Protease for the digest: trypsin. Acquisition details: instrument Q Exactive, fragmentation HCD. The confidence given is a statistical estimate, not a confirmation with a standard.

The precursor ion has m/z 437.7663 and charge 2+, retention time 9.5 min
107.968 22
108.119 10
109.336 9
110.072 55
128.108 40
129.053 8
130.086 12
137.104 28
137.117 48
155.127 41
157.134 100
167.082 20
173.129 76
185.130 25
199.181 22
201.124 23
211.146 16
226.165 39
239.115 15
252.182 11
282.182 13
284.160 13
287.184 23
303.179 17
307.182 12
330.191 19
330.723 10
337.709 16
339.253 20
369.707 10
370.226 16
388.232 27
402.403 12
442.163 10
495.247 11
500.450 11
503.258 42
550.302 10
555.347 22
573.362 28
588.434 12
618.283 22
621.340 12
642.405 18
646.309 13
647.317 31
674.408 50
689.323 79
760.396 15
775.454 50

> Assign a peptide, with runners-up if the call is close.
VTTHPLAK(+8.01) (99%)

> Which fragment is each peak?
{"immonium H": 110.072, "y1-H2O": 137.117, "y1": 155.127, "a2": 173.129, "b2": 201.124, "y2": 226.165, "internal PLA": 282.182, "b3-H2O": 284.160, "y5^2+": 287.184, "y6^2+": 337.709, "y3": 339.253, "y7^2+": 388.232, "y5": 573.362, "y6": 674.408, "y7": 775.454}

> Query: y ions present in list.
y1, y2, y3, y5, y6 and y7.

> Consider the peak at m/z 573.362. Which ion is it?
The signal at m/z 573.362 is annotated y5: the last 5 residues (HPLAK), charge 1+.

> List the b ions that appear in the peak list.
b2.

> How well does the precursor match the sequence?
Referenced to the computed m/z of 437.7655, the error is +1.9 ppm.